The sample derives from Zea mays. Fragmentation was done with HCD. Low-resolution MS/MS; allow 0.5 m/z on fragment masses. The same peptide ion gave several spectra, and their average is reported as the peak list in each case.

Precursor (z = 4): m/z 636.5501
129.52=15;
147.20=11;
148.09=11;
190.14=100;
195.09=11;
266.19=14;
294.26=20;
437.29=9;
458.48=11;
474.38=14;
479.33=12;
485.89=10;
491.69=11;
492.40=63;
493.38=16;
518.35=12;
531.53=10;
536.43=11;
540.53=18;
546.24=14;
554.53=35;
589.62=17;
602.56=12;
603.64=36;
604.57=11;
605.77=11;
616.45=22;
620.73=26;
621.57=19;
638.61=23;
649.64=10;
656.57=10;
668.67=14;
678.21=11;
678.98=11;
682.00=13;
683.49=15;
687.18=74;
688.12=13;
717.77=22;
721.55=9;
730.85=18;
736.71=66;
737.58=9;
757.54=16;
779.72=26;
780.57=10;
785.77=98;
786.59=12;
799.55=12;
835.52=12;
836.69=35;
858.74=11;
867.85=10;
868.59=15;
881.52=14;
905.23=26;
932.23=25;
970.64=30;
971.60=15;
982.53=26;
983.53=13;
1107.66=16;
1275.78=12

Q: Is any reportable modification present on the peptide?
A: Yes. Present: acetylation on the N-terminus and oxidation on M1.

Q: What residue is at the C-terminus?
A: K (lysine).

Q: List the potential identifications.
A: [+42.0106]-M[+15.9949]FGFGHHGQNPPAHGGVHQPTFK [confident, 99%]

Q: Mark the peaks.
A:
m/z 190.14: b_1
m/z 785.77: y_22+++
m/z 687.18: y_13++
m/z 736.71: y_21+++
m/z 492.40: y_4
m/z 603.64: y_17+++
m/z 554.53: y_10++
m/z 836.69: y_16++
m/z 970.64: y_9
m/z 905.23: y_17++
m/z 638.61: y_12++
m/z 294.26: y_2
m/z 757.54: y_6
m/z 493.38: y_4 M+1
m/z 1107.66: y_10
m/z 683.49: b_12++
m/z 971.60: y_9 M+1
m/z 474.38: y_4-H2O
m/z 835.52: b_16-H2O++
m/z 1275.78: y_12
m/z 147.20: y_1
m/z 485.89: y_9++